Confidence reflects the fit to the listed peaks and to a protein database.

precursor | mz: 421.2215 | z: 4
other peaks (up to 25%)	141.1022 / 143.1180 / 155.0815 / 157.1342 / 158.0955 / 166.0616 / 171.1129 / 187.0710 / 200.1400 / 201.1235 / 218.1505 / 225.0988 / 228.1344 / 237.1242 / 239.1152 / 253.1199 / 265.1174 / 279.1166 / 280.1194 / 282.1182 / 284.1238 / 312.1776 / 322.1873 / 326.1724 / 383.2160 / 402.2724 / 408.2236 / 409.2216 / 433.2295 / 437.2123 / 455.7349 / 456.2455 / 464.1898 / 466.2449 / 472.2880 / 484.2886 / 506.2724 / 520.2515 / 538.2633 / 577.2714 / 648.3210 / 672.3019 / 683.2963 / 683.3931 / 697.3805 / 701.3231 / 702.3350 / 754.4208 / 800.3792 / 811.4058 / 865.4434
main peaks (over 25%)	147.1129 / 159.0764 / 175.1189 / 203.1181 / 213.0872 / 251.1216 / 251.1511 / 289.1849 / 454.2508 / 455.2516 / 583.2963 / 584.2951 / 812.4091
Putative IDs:
#1 N(deam)AIHTYVQAGSHIAAK (confident)
PTMs: deamidation on N1
Molecular formula: C74H116N22O23
Monoisotopic mass: 1680.8584 Da
Matched intensity: 30%
Cleavages seen: 11 of 15
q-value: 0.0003
Protein: Catalase (Cat, P04762)
Taxon: Rattus norvegicus
Measured neutral mass: 1680.857 Da
Marked peaks:
m/z 147.11: y1+
m/z 159.08: a2+
m/z 187.07: b2+
m/z 200.14: y2-H2O+
m/z 201.12: y2-NH3+
m/z 218.15: y2+
m/z 282.12: GSH internal
m/z 289.18: y3+
m/z 322.19: AIH internal
m/z 402.27: y4+
m/z 409.22: a4+
m/z 433.23: y9-NH3++
m/z 437.21: b4+
m/z 520.25: b5-H2O+
m/z 538.26: b5+
m/z 683.39: y7+
m/z 701.32: b6+
m/z 754.42: y8+
m/z 800.38: b7+
m/z 865.44: y9-NH3+

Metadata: Organism(s): Rattus norvegicus. Recorded for this sample: strain: Sprague-Dawley; material: liver; treatment: none (standard diet alone); dose: 0 mg/kg body weight; medium: standard diet; time: 12 weeks. The protease used was trypsin. Acquired on Q Exactive with HCD.